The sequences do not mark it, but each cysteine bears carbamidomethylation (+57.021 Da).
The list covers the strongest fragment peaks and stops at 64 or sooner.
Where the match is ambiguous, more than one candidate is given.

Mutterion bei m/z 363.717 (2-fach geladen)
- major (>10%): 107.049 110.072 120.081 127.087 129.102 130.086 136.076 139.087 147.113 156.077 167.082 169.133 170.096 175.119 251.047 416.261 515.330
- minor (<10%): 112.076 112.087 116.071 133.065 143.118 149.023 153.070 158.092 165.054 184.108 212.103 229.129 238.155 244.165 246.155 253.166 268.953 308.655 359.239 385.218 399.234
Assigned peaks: immonium R-NH3 at 112.087; y1-NH3+ at 158.092; y1+ at 175.119; a2+ at 184.108; b2+ at 212.103; y2-NH3+ at 229.129; y2+ at 246.155; y3+ at 359.239; y4-NH3+ at 399.234; y4+ at 416.261; y5+ at 515.330
First choice: NPVGLAR
Est. probability: 0.99
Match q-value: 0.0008
Protein: Otoferlin (OTOF, A0A3Q2HB77)

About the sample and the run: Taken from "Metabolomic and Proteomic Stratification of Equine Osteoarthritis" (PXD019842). The sample derives from Equus caballus. Recorded for this sample: material: synovial fluid; extract: ProteoMiner depleted. Digestion was done with trypsin. The measurements were made on Q Exactive.